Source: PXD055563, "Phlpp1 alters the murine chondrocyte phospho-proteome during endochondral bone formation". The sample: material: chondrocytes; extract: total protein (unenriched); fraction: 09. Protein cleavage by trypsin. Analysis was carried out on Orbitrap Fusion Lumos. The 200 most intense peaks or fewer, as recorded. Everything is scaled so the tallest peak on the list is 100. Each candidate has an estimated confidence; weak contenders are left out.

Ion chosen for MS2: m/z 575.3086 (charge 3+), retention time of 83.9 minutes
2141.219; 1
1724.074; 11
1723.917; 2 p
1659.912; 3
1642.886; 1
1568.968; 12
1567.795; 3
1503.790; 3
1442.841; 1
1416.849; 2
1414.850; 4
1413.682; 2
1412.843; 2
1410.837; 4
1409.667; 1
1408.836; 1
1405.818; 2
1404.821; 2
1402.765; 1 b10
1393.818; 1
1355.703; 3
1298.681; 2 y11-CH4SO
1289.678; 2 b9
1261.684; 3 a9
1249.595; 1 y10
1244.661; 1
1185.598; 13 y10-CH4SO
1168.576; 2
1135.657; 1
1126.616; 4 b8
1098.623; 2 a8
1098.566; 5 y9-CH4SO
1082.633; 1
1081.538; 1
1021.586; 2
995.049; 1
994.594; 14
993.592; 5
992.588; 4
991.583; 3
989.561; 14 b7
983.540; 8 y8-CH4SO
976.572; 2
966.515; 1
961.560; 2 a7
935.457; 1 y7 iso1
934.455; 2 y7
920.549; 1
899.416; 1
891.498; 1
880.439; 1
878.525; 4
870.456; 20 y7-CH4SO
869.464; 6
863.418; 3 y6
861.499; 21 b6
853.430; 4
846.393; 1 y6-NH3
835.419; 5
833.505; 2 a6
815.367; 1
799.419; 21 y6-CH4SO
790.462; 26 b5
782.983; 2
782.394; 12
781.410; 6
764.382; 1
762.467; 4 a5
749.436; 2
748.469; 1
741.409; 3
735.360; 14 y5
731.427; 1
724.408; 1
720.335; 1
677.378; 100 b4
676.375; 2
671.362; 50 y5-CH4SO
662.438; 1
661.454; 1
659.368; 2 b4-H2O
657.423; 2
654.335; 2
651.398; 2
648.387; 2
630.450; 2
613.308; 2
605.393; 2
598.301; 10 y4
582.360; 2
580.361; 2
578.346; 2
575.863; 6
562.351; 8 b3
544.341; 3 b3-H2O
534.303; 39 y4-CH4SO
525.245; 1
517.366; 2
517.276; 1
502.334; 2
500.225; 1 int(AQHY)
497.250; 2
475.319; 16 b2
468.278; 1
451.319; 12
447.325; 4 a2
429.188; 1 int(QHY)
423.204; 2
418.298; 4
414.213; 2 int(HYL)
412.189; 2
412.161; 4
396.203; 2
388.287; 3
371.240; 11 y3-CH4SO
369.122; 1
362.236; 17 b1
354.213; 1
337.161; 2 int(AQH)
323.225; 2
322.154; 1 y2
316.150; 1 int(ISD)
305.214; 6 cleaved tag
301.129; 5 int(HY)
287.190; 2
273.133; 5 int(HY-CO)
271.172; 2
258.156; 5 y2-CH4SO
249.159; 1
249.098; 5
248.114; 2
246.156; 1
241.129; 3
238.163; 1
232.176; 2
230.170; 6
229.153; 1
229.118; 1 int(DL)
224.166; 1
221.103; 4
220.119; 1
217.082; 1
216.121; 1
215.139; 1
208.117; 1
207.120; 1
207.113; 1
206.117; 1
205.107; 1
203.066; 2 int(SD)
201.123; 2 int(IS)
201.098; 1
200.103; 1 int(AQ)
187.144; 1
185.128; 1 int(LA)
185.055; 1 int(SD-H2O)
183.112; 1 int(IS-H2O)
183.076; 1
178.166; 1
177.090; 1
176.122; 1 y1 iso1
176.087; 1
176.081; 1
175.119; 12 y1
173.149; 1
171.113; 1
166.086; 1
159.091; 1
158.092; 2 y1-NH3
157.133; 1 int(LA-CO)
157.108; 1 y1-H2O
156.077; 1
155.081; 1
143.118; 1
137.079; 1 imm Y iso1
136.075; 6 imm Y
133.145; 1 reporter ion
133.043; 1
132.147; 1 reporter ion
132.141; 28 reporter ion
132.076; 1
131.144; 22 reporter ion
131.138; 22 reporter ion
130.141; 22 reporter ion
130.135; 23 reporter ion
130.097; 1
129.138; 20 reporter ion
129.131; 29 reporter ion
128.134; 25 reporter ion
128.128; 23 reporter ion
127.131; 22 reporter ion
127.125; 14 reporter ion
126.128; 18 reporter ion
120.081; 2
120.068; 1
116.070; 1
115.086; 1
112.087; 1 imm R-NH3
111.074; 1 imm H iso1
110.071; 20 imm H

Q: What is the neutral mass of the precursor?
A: The calculation (m/z − 1.00728) × 3 returns 1722.904 Da.

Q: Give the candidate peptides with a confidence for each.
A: {"(tmtpro)-GISDLAQHYLM(ox)R": 0.99}

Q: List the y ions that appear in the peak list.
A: y1, y2, y4, y5, y6, y7 and y10.

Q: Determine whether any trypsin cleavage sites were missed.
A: Zero.

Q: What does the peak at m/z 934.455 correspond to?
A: That peak, m/z 934.455, is y7: the last 7 residues (AQHYLMR), charge 1+.